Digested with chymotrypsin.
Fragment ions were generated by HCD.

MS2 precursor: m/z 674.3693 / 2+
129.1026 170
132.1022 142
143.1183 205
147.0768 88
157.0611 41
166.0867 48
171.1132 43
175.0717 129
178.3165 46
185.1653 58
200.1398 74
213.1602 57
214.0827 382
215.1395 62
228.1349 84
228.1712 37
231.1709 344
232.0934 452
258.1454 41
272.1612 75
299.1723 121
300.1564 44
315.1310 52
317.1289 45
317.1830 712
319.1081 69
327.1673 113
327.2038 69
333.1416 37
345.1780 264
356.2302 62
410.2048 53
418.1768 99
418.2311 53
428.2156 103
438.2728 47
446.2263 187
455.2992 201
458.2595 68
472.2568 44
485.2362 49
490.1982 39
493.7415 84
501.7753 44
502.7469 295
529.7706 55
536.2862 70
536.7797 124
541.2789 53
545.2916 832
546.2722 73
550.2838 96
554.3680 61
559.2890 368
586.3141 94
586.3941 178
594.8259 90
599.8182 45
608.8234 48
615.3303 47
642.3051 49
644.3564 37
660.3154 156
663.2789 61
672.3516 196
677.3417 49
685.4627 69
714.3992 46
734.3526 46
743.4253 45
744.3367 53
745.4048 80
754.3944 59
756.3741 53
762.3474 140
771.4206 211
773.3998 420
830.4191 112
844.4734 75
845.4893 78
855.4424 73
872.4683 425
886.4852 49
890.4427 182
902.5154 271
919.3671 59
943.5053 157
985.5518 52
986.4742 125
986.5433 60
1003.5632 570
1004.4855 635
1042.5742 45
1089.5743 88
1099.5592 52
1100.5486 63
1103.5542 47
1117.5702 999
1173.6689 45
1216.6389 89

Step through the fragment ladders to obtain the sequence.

Since the precursor at m/z 674.3693 has charge 2+, its neutral mass is 1346.724 Da.

y series, C-terminal residue first, counted from water plus a proton (19.018):
y1 132.1022: +113.0844 = L/I
y2 231.1709: +99.0687 = V
y ion 586.3941: +355.2232 = an unresolved gap
y ion 685.4627: +99.0686 = V
y ion 845.4893: +160.0266 = C(+57.02)
y ion 902.5154: +57.0261 = G
y ion 1003.5632: +101.0478 = T
y ion 1173.6689: +170.1057 = perhaps A + V, or G + L/I (order unknown)
From the last y ion to the whole peptide (MH+): 174.06 = maybe S + S

b ions, from the N-terminus, starting at a proton (1.007):
b2 175.0717: +174.0644 = maybe S + S
b3 232.0934: +57.0217 = G
b4 345.1780: +113.0846 = L/I
b5 446.2263: +101.0483 = T
b7 663.2789: +217.0526 = perhaps C(+57.02) + G (order unknown)
b8 762.3474: +99.0685 = V
b9 890.4427: +128.0953 = K
b10 1004.4855: +114.0428 = N
b11 1117.5702: +113.0847 = L/I
b12 1216.6389: +99.0687 = V
The whole peptide (MH+ - H2O) lies 113.08 above the last b ion, matching L/I

That gives (174.0644 Da)GLTGC(+57.02)VKNLVL; these steps do not settle the rest. L stands for leucine or isoleucine, which have the same mass.

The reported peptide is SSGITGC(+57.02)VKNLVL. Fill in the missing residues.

174.0644: SS, 174.064 by calculation
Calculated mass 1346.723 Da; observed 1346.724 Da.

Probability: 99%
Assignments: {"y1 +L": 132.1022, "y2 +V": 231.1709, "y5 +KNL": 586.3941, "y6 +V": 685.4627, "y7 +C(+57.02)": 845.4893, "y8 +G": 902.5154, "y9 +T": 1003.5632, "y11 +GI": 1173.6689, "b2 +SS": 175.0717, "b3 +G": 232.0934, "b4 +I": 345.1780, "b5 +T": 446.2263, "b7 +GC(+57.02)": 663.2789, "b8 +V": 762.3474, "b9 +K": 890.4427, "b10 +N": 1004.4855, "b10^2": 502.7469, "b11 +L": 1117.5702, "b11^2": 559.2890, "b12 +V": 1216.6389, "b12^2": 608.8234, "y2-H2O": 213.1602, "y9-H2O": 985.5518, "y9-NH3": 986.5433, "b2-H2O": 157.0611, "b3-H2O": 214.0827, "b4-H2O": 327.1673, "b5-H2O": 428.2156, "b6-H2O": 485.2362, "b8-H2O": 744.3367, "b10-H2O": 986.4742, "b10-H2O^2": 493.7415, "b11-H2O": 1099.5592, "b11-NH3": 1100.5486, "b11-H2O^2": 550.2838, "b12-H2O^2": 599.8182, "a2": 147.0768, "a4": 317.1830, "a5": 418.2311, "a8": 734.3526, "a11": 1089.5743, "int(GI-CO)": 143.1183, "int(GI)": 171.1132, "int(NL-CO)": 200.1398, "int(IT)": 215.1395, "int(NL)": 228.1349, "int(VK)": 228.1712, "int(SGI)": 258.1454, "int(GIT)": 272.1612, "int(GC(+57.02)V)": 317.1289, "int(TGC(+57.02))": 319.1081, "int(NLV)": 327.2038, "int(KNL)": 356.2302, "int(TGC(+57.02)V)": 418.1768, "int(VKNL)": 455.2992}